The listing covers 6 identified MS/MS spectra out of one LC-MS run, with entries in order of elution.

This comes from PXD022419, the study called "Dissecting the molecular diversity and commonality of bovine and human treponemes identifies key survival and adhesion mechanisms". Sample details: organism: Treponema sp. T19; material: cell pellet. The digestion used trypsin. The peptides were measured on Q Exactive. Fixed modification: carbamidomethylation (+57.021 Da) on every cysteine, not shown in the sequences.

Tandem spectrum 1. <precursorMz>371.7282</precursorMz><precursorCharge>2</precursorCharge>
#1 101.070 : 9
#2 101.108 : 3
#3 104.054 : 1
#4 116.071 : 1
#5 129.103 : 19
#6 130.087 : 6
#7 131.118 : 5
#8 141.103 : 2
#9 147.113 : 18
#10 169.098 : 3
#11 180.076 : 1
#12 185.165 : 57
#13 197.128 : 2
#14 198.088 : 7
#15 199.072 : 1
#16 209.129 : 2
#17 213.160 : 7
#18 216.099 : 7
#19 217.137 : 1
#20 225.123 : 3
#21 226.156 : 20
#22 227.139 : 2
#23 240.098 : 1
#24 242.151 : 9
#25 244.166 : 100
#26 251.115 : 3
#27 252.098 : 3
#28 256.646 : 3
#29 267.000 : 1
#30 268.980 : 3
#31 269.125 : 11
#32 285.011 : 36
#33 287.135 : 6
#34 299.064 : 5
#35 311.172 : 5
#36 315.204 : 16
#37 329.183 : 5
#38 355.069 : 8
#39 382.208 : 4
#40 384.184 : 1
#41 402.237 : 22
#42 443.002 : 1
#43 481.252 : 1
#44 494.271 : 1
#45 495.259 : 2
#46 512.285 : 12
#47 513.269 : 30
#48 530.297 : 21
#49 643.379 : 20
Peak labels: y1 +K at 147.113, y2 +P at 244.166, y3 +A at 315.204, y4 +S at 402.237, y5 +Q at 530.297, y6 +L at 643.379, b2 +VL at 213.160, y1-H2O at 129.103, y1-NH3 at 130.087, y2-H2O at 226.156, y2-NH3 at 227.139, y5-H2O at 512.285, y5-NH3 at 513.269, y5-H2O++ at 256.646, a2 at 185.165, int AP-CO at 141.103, int AP at 169.098, int QS-H2O at 198.088, int QS at 216.099, int LQ at 242.151, int QSA-H2O at 269.125, int QSA at 287.135, int LQS-H2O at 311.172, int LQS at 329.183, imm Q at 101.070, imm K at 101.108
Proposed sequence: VLQSAPK (very strong, 99%)
Calculated mass: 741.4385 Da
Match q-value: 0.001
Neutral mass: 741.442 Da

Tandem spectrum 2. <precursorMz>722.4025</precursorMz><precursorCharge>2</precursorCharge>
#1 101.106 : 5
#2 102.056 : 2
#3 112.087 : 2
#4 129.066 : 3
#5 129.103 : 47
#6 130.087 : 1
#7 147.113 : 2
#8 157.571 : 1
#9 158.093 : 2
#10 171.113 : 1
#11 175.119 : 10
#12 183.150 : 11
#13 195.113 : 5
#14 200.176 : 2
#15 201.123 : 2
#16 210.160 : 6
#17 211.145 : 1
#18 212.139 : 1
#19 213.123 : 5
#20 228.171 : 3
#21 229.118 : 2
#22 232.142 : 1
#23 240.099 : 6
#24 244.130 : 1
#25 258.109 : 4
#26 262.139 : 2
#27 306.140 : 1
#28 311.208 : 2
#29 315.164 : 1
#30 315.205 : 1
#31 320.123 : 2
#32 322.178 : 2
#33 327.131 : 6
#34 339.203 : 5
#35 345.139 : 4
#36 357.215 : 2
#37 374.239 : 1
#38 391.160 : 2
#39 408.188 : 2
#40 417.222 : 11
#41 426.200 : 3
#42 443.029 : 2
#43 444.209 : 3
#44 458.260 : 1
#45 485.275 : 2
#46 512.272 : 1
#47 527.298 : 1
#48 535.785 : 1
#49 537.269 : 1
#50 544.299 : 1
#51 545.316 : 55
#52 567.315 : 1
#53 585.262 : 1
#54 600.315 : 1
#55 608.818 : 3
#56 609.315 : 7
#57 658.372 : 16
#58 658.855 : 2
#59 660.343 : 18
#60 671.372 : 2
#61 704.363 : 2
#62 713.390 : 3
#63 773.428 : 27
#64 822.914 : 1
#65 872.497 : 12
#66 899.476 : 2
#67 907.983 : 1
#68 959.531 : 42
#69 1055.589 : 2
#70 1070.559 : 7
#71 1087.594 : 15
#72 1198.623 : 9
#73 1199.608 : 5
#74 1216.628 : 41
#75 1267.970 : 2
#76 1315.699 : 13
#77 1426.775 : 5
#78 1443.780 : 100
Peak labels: y1 +R at 175.119, y2 +G at 232.142, y5 +GGA at 417.222, y6 +K at 545.316, y7 +D at 660.343, y8 +I at 773.428, y9 +V at 872.497, y10 +S at 959.531, y11 +Q at 1087.594, y11++ at 544.299, y12 +E at 1216.628, y12++ at 608.818, y13 +V at 1315.699, b2 +KV at 228.171, b3 +E at 357.215, b4 +Q at 485.275, b6 +SV at 671.372, b8 +ID at 899.476, y1-NH3 at 158.093, y11-NH3 at 1070.559, y11-NH3++ at 535.785, y12-H2O at 1198.623, y12-NH3 at 1199.608, b2-H2O at 210.160, b2-NH3 at 211.145, b3-H2O at 339.203, a1 at 101.106, a2 at 200.176, precursor-H2O++ at 713.390, int GA at 129.066, int VE-CO at 201.123, int VE at 229.118, int EQ-H2O at 240.099, int DK at 244.130, int EQ at 258.109, int EQS-H2O at 327.131, int EQS at 345.139, int VEQS at 444.209, imm E at 102.056, imm R-NH3 at 112.087
Proposed sequence: KVEQSVIDKGGAGR (very strong, 99%)
Calculated mass: 1442.7841 Da
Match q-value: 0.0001
Neutral mass: 1442.790 Da

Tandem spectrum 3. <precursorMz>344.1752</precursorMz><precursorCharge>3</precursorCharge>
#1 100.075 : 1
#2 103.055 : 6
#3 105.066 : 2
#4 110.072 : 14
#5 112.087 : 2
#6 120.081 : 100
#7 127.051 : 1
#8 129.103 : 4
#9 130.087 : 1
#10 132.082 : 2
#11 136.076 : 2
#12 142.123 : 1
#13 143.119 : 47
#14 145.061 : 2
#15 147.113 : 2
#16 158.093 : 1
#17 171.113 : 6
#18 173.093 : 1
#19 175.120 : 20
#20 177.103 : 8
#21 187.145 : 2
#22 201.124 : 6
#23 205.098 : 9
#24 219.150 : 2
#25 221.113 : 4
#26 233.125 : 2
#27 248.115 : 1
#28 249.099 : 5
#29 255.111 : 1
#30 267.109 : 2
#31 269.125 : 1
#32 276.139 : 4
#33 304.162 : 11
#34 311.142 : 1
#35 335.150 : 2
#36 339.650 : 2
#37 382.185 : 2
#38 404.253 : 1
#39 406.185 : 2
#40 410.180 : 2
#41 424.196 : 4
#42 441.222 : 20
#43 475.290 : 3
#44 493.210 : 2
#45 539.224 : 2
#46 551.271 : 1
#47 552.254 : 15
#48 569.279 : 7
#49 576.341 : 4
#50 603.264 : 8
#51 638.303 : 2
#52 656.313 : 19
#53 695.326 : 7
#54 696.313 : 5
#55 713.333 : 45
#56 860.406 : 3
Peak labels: y1 +R at 175.120, y2 +E at 304.162, y3 +H at 441.222, y3++ at 221.113, y4 +Q at 569.279, y5 +S at 656.313, y6 +G at 713.333, y7 +F at 860.406, b2 +AV at 171.113, y1-NH3 at 158.093, y3-NH3 at 424.196, y4-H2O at 551.271, y4-NH3 at 552.254, y4-H2O++ at 276.139, y5-H2O at 638.303, y6-H2O at 695.326, y6-NH3 at 696.313, a2 at 143.119, int GS-H2O at 127.051, int GS at 145.061, int FG-CO at 177.103, int FG at 205.098, int HE-H2O at 249.099, int HE at 267.109, int GSQH at 410.180, imm H at 110.072, imm R-NH3 at 112.087, imm F at 120.081
Proposed sequence: AVFGSQHER (very strong, 99%)
Calculated mass: 1029.4992 Da
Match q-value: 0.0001
Neutral mass: 1029.504 Da

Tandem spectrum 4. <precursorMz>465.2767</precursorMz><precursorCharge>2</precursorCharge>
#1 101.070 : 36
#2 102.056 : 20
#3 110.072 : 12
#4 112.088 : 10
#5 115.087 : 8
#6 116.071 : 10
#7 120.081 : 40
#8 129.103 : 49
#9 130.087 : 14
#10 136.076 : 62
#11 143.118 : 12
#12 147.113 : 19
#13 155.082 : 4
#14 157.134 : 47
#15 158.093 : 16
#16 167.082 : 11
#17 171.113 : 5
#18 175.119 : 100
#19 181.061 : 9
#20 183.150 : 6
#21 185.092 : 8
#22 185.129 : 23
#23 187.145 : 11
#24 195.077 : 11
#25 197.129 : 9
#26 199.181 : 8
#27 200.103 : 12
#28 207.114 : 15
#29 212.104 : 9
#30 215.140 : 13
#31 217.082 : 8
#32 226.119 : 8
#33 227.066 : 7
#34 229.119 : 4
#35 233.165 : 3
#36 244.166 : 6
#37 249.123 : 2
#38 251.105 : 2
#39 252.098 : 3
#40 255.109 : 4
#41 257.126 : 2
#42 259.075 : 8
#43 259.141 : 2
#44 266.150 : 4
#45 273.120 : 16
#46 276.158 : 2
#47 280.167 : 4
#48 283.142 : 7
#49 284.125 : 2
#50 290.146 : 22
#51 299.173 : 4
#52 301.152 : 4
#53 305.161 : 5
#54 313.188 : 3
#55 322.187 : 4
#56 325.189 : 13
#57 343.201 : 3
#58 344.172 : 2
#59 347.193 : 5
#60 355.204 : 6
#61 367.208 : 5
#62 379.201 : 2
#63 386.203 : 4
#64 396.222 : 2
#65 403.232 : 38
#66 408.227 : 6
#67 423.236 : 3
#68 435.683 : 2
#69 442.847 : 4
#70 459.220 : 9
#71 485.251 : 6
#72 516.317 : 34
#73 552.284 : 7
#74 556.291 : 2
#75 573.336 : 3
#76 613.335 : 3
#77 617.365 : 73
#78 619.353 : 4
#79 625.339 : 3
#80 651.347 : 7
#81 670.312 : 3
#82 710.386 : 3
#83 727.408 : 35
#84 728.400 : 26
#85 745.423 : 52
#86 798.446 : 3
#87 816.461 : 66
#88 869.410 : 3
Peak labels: y1 +R at 175.119, y2 +D at 290.146, y3 +I at 403.232, y4 +L at 516.317, y5 +T at 617.365, y6 +Q at 745.423, y7 +A at 816.461, b2 +IA at 185.129, b3 +Q at 313.188, y1-NH3 at 158.093, y2-NH3 at 273.120, y3-NH3 at 386.203, y6-H2O at 727.408, y6-NH3 at 728.400, y7-H2O at 798.446, b4-H2O at 396.222, a2 at 157.134, int TL-CO at 187.145, int TL-H2O at 197.129, int AQ at 200.103, int TL at 215.140, int ID at 229.119, int AQT-H2O at 283.142, int AQT at 301.152, int QTL-H2O at 325.189, int QTL at 343.201, imm Q at 101.070, imm R-NH3 at 112.088
Proposed sequence: IAQTLIDR (very strong, 99%)
Calculated mass: 928.5342 Da
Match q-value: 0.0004
Neutral mass: 928.539 Da

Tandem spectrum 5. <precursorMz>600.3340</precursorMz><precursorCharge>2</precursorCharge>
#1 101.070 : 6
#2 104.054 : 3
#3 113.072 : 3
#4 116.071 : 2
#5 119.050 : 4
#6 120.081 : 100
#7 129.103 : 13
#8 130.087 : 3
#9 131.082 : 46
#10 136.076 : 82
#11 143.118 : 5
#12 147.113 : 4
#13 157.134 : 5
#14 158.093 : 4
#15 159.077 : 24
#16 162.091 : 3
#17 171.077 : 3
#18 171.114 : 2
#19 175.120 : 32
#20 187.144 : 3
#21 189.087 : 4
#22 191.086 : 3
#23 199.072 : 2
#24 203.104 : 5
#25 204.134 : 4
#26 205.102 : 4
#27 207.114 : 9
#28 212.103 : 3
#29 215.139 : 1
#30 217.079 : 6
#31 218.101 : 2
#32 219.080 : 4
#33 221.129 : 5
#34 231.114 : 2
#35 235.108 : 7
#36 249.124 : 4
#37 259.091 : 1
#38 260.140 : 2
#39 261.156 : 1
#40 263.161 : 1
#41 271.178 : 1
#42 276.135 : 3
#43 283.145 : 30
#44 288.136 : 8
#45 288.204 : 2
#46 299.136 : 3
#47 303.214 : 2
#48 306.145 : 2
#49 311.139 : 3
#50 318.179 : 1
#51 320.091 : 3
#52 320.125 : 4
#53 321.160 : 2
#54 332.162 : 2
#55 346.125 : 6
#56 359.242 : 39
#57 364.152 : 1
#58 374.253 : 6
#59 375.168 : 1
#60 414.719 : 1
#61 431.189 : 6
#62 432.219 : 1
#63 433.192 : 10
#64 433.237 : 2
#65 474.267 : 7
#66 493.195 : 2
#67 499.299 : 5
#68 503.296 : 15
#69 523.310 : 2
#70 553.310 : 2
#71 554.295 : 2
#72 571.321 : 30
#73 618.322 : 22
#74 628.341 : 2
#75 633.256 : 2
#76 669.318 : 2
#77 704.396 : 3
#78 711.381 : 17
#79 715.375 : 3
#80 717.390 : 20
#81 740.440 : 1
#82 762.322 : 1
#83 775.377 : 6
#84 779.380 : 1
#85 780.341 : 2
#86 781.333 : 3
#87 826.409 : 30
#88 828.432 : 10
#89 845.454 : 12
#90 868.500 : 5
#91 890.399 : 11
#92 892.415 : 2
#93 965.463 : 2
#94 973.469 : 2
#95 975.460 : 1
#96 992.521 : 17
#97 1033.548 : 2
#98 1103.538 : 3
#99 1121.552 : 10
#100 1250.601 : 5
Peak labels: y1 +R at 175.120, y2 +I at 288.204, y4 +PN at 499.299, y6 +QL at 740.440, y7 +Q at 868.500, b2 +M[Oxidation]A at 219.080, b3 +I at 332.162, y1-NH3 at 158.093, y2-NH3 at 271.178, a2 at 191.086, imm Q at 101.070, imm M at 104.054
Proposed sequence: M[Oxidation]AIQQLPNIR (strong, 90%)
Calculated mass: 1198.6492 Da
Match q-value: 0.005
Neutral mass: 1198.653 Da

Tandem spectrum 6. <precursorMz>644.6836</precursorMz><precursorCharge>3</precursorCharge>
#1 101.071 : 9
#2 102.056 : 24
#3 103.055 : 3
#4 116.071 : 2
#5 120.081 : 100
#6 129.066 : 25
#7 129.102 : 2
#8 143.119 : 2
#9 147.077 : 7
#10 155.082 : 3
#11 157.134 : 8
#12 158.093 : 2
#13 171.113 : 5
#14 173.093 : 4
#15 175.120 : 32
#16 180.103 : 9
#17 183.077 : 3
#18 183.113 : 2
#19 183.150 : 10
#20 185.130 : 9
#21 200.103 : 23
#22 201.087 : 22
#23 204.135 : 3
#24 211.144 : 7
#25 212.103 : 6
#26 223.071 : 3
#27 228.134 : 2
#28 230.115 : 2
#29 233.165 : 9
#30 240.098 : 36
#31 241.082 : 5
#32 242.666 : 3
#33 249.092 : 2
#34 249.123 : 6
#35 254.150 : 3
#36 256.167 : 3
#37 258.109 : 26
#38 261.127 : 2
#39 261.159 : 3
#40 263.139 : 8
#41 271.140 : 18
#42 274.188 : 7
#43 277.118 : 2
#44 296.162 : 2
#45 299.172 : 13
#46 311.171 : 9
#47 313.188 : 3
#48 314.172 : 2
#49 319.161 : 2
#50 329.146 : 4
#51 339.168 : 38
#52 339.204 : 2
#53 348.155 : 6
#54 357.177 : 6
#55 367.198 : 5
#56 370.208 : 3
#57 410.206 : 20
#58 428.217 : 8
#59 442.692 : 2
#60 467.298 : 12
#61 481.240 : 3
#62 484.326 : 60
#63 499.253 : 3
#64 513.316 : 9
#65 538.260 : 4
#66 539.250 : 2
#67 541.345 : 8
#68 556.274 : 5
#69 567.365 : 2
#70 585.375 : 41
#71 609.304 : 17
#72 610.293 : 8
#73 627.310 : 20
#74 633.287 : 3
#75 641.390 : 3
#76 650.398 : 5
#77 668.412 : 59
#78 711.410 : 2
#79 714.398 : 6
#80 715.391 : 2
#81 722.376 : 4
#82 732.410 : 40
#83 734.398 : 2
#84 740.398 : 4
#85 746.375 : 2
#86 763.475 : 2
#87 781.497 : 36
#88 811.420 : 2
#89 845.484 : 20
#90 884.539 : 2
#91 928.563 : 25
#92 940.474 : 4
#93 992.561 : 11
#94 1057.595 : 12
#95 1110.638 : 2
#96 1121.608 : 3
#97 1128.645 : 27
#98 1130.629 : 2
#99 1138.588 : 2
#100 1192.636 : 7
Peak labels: y1 +R at 175.120, y2 +V at 274.188, y4 +PI at 484.326, y4++ at 242.666, y5 +T at 585.375, y6 +M[Oxidation] at 732.410, y7 +L at 845.484, y8 +F at 992.561, y9 +E at 1121.608, y10 +A at 1192.636, b2 +EQ at 258.109, b3 +V at 357.177, b4 +A at 428.217, b5 +Q at 556.274, b6 +A at 627.310, b7 +I at 740.398, b8 +A at 811.420, b9 +E at 940.474, y1-NH3 at 158.093, y4-NH3 at 467.298, y5-H2O at 567.365, y6-CH4SO at 668.412, y6-H2O at 714.398, y6-NH3 at 715.391, y7-CH4SO at 781.497, y8-CH4SO at 928.563, y10-CH4SO at 1128.645, b2-H2O at 240.098, b2-NH3 at 241.082, b3-H2O at 339.168, b4-H2O at 410.206, b5-H2O at 538.260, b5-NH3 at 539.250, b6-H2O at 609.304, b6-NH3 at 610.293, b7-H2O at 722.376, a1 at 102.056, a2 at 230.115, int VA-CO at 143.119, int AI-CO at 157.134, int VA at 171.113, int AE-CO at 173.093, int AE-H2O at 183.077, int PI-CO at 183.150, int AI at 185.130, int AQ at 200.103, int AE at 201.087, int PI at 211.144, int QV at 228.134, int FL-CO at 233.165, int M[Oxidation]T at 249.092, int EF-CO at 249.123, int AIA at 256.167, int LM[Oxidation] at 261.127, int FL at 261.159, int AQA at 271.140, int EF at 277.118, int IAE-H2O at 296.162, int QVA at 299.172, int QAI at 313.188, int IAE at 314.172, int AEF at 348.155, int VAQA at 370.208, imm Q at 101.071, imm F at 120.081
Proposed sequence: EQVAQAIAEFLM[Oxidation]TPIVR (very strong, 99%)
Calculated mass: 1931.0186 Da
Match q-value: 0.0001
Neutral mass: 1931.029 Da